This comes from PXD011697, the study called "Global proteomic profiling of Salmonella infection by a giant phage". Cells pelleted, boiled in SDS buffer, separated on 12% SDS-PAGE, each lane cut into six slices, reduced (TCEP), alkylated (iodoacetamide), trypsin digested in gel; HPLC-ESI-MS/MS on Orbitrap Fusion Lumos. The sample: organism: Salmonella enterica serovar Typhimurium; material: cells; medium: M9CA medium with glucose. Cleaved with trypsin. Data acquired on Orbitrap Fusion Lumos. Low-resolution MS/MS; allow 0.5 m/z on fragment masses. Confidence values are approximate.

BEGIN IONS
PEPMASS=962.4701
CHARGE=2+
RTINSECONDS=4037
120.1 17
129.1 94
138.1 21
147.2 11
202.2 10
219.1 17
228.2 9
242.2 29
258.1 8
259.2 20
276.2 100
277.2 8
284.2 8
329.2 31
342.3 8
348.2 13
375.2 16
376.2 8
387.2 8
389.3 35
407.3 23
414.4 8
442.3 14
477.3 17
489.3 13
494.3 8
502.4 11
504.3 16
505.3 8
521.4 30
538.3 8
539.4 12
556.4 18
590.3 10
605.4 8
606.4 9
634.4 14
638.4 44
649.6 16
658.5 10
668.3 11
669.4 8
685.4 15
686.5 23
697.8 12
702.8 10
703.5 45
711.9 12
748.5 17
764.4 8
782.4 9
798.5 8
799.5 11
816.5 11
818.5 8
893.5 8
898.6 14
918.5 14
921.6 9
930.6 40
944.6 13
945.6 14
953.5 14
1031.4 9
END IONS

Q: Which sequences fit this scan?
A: AM[+15.9949]EEQGKQLEDFLIKE
Estimated confidence: 99%
Alternatives: nothing close

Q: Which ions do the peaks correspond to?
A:
276.2  y2
638.4  b11^2
389.3  y3
120.1  Imm-F
219.1  b2
477.3  b4
649.6  y5
918.5  b8
953.5  precursor-18^2
348.2  b3
502.4  y4
764.4  y6
605.4  b5
893.5  y7

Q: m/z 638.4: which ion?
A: That's b11^2 at m/z 638.4, in other words the first 11 residues (AMEEQGKQLED), charge 2+.

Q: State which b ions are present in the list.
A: b2, b3, b4, b5, b8 and b11.